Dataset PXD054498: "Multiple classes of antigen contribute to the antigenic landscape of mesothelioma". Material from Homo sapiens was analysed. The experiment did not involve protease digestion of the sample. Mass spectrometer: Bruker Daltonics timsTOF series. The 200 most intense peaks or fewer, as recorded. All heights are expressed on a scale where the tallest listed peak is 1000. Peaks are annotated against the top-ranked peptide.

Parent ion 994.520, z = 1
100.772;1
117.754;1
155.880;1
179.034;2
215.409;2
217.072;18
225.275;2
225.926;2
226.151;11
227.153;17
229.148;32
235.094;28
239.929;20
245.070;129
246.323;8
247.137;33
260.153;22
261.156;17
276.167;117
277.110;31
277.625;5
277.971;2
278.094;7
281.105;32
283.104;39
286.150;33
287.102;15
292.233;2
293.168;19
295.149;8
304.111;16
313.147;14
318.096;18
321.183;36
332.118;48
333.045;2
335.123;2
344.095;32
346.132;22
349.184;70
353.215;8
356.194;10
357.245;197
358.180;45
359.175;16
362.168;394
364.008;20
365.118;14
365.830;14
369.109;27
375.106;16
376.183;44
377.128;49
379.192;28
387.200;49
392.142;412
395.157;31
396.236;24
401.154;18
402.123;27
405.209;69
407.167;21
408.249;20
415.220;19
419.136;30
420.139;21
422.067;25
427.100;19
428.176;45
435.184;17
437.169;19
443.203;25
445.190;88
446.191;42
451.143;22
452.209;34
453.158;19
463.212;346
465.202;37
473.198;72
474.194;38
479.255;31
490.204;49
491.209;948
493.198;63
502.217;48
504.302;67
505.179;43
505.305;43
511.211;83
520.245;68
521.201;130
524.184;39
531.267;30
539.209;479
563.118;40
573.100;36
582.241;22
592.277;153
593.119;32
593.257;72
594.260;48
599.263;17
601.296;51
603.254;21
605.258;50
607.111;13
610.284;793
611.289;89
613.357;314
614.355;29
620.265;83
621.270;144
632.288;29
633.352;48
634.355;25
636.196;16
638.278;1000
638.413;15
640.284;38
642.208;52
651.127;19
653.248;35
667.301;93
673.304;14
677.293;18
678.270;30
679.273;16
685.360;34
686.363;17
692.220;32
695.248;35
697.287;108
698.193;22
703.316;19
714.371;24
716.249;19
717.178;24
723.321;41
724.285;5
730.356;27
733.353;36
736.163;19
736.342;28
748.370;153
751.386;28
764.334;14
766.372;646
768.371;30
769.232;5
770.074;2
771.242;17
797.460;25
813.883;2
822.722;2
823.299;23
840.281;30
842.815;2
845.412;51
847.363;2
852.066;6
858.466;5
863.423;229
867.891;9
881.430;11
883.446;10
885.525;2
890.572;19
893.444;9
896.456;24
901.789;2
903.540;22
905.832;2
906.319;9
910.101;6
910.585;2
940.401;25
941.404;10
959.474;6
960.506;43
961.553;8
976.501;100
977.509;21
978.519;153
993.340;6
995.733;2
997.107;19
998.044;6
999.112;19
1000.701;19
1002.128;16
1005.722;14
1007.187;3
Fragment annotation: y2 = 229.148, y3 = 357.245, y4 = 504.302, y5 = 633.352, y6 = 748.370, b2 = 247.137, b3 = 362.168, b4 = 491.209, b5 = 638.278, b6 = 766.372, b7 = 863.423, y6-H2O = 730.356, b4-H2O = 473.198, b5-H2O = 620.265, b7-H2O = 845.412, a4 = 463.212, a5 = 610.284, prec-H2O = 976.501, int(KP) = 226.151, int(DE) = 245.070, int(FK) = 276.167, int(EF) = 277.110, int(EFK-H2O) = 387.200, int(FDE) = 392.142, int(EFK) = 405.209, int(FDEF) = 539.209, b4-H2O isotope = 474.194, y4 isotope = 505.305, a5 isotope = 611.289, y5 isotope = 634.355, prec-H2O isotope = 977.509
What it could be:
- VFDEFKPL | firm, 99%
Elemental formula: C49H71N9O13; Calculated monoisotopic mass: 993.5171 Da; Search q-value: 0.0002; Source protein: Albumin (ALB, P02768); Residues: 397-404; Protein's organism: Homo sapiens